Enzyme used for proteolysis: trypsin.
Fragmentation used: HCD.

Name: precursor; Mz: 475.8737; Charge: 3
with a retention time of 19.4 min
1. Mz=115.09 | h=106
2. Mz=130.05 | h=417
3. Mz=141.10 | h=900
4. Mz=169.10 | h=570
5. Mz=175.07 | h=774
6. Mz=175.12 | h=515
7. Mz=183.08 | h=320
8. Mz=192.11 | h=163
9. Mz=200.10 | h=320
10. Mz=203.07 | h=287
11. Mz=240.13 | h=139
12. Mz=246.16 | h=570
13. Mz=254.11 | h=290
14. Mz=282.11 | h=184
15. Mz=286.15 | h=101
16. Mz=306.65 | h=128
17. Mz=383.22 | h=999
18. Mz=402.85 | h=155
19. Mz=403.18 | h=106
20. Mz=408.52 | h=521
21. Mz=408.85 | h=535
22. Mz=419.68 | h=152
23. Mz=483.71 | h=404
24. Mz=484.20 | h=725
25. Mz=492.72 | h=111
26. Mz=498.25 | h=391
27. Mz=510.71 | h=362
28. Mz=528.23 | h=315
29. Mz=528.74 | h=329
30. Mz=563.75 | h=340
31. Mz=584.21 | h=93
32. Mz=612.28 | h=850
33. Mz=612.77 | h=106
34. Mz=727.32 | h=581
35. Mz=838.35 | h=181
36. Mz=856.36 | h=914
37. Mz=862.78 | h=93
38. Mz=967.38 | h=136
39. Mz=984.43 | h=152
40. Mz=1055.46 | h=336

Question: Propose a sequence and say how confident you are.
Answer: DSPAAQEDNDHAR (confident)

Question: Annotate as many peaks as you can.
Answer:
175.12 → y1
246.16 → y2
383.22 → y3
192.11 → y3^2+
498.25 → y4
612.28 → y5
306.65 → y5^2+
727.32 → y6
856.36 → y7
984.43 → y8
492.72 → y8^2+
1055.46 → y9
528.23 → y9^2+
563.75 → y10^2+
408.52 → y11^3+
203.07 → b2
838.35 → y7-H2O
419.68 → y7-H2O^2+
967.38 → y8-NH3
483.71 → y8-H2O^2+
484.20 → y8-NH3^2+
282.11 → b3-H2O
175.07 → a2
141.10 → int. PA-CO
169.10 → int. PA
200.10 → int. AQ
240.13 → int. PAA
408.85 → y11^3+ isotope
528.74 → y9^2+ isotope